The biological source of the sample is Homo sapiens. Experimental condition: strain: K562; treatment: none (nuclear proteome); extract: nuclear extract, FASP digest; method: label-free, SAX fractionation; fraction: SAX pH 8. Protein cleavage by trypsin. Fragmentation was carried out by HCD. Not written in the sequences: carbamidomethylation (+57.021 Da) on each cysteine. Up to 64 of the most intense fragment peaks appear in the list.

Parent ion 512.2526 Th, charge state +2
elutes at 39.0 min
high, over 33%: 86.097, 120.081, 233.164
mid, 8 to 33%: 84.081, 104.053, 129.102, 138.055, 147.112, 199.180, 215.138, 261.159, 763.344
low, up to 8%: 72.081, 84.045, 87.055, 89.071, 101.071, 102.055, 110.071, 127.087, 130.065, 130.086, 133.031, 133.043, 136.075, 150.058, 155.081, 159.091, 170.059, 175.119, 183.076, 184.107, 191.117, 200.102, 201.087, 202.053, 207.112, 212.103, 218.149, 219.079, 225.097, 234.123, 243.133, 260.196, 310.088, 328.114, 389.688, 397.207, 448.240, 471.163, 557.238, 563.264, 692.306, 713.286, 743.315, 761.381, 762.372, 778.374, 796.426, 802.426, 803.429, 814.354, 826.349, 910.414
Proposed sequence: LFAEDTEAK
How sure: confident
Modifications: none
Chemical formula: C45H70N10O17
Calculated monoisotopic mass: 1022.4920 Da
Mass error: -1.4 ppm
Bonds covered: 7 of 8
Protein match: Hypoxia-inducible factor 1-alpha (HIF1A, Q16665)
Protein positions: 539-547
Precursor neutral mass: 1022.491 Da
Order taken from the database: T6-E7
Identified fragments:
* 84.045 = imm(E-H2O)
* 84.081 = imm(K-NH3)
* 86.097 = imm(L/I)
* 102.055 = imm(E)
* 120.081 = imm(F)
* 129.102 = y(1)-H2O
* 130.086 = y(1)-NH3
* 147.112 = y(1)
* 183.076 = internal AE-H2O
* 201.087 = internal AE
* 218.149 = y(2)
* 233.164 = a(2)
* 261.159 = b(2)
* 448.240 = y(4)
* 563.264 = y(5)
* 692.306 = y(6)
* 763.344 = y(7)
* 910.414 = y(8)